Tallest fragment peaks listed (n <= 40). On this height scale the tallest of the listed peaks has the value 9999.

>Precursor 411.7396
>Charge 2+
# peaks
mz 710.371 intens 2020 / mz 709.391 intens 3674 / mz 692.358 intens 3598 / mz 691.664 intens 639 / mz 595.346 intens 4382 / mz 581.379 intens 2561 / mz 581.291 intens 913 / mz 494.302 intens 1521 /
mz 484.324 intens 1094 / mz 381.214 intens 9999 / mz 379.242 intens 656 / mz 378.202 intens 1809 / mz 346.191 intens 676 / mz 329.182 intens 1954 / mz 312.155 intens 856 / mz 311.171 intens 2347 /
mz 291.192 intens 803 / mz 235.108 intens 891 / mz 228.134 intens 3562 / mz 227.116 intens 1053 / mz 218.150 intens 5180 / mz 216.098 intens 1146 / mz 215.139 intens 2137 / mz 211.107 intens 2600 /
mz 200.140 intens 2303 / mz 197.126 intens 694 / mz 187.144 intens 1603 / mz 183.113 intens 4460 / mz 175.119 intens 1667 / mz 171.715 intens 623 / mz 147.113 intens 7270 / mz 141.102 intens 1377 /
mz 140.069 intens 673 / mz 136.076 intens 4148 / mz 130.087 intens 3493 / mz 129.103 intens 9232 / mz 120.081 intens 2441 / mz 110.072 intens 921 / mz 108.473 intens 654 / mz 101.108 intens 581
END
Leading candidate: LNTIYAK
How sure: confident, 99%
Modifications: none
Intensity explained: 76%
Cleavages seen: 6 of 6
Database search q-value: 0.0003
Protein's organism: Bacillus subtilis
Neutral mass: 821.465 Da
Peaks accounted for:
mz,ion
101.108,immonium K
129.103,y1-H2O
130.087,y1-NH3
136.076,immonium Y
147.113,y1
187.144,TI-CO internal
200.140,a2
211.107,b2-NH3
215.139,TI internal
216.098,NT internal
218.150,y2
228.134,b2
235.108,YA internal
311.171,b3-H2O
312.155,b3-NH3
329.182,b3
346.191,y6-H2O++
378.202,TIY internal
381.214,y3
494.302,y4
595.346,y5
692.358,y6-NH3
709.391,y6

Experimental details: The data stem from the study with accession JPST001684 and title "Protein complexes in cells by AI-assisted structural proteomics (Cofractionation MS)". Species of origin: Bacillus subtilis subsp. subtilis str. 168. Proteins were proteolysed with trypsin. The instrument in this experiment was Q Exactive.